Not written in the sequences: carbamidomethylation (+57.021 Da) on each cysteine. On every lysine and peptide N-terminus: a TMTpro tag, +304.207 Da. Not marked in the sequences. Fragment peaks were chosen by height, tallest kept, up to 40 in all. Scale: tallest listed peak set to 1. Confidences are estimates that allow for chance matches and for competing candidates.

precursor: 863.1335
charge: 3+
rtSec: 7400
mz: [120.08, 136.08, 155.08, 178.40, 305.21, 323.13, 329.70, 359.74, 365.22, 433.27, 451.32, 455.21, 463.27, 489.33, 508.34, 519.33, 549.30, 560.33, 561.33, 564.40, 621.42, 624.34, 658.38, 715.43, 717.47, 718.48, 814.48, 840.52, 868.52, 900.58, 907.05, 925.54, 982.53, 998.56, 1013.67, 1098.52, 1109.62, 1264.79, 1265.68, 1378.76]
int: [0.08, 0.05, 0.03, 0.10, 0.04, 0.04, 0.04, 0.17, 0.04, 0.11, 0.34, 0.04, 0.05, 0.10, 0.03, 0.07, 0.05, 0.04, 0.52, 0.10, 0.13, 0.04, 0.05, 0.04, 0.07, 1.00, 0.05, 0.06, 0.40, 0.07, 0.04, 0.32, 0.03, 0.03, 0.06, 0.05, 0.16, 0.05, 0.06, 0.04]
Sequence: QQPPLGPSSS(ph)LLS(ph)LPGLK (tentative); QQPPLGPSS(ph)SLLS(ph)LPGLK (doubtful)
From protein: TBC1 domain family member 10B (TBC1D10B, Q4KMP7); Protein's organism: Homo sapiens
Peak annotations, taking the likeliest candidate: 718.48 -> y4 | 561.33 -> b2 | 868.52 -> b5 | 451.32 -> y1 | 925.54 -> b6 | 359.74 -> y4++ | 1109.62 -> b8 | 621.42 -> y3 | 433.27 -> b1 | 564.40 -> y2 | 900.58 -> y6-H3PO4 | 840.52 -> a5 | 1013.67 -> y7-H3PO4 | 1265.68 -> b10-H3PO4 | 549.30 -> PPLGPS internal | 658.38 -> b3 | 305.21 -> tag ion | 365.22 -> PPLG internal | 1378.76 -> b11-H3PO4 | 155.08 -> GP internal | 998.56 -> y6

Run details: The sample was sourced from Homo sapiens. Sample details: extract: phosphopeptide enrichment (Fe-NTA). Proteins were cut into peptides with trypsin. The mass spectrometer used was Orbitrap Fusion Lumos, with HCD as the fragmentation method.